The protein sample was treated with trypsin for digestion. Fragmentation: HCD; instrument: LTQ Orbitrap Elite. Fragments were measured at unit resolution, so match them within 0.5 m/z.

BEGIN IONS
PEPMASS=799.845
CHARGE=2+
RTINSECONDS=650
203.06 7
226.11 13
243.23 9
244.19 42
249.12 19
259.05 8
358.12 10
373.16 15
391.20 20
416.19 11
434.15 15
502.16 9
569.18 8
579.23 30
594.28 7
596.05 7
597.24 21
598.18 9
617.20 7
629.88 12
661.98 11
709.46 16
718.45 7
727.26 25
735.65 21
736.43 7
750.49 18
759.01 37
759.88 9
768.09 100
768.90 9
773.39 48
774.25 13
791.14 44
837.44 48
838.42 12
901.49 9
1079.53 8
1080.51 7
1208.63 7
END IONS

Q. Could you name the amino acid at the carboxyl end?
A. K (lysine).

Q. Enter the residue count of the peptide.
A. Length: 13 residues.

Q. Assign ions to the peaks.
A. 226.11 (y2-H2O) | 244.19 (y2) | 249.12 (a2) | 259.05 (b2-H2O) | 373.16 (b3-H2O or y3-H2O) | 391.20 (b3 or y3) | 502.16 (b4-H2O) | 617.20 (b5-NH3) | 661.98 (y11 2+) | 735.65 (y12 2+) | 791.14 (precursor-H2O 2+) | 837.44 (y7) | 838.42 (y7 M+1) | 1079.53 (y9)

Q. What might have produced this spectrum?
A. EFNENKPSM(+15.99)DM(+15.99)PK, 0.99

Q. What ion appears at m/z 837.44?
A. m/z 837.44 corresponds to y7, i.e. the last 7 residues (PSMDMPK), charge 1+.

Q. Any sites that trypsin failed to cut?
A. It has none.

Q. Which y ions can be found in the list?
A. y2, y7, y9, y11 and y12.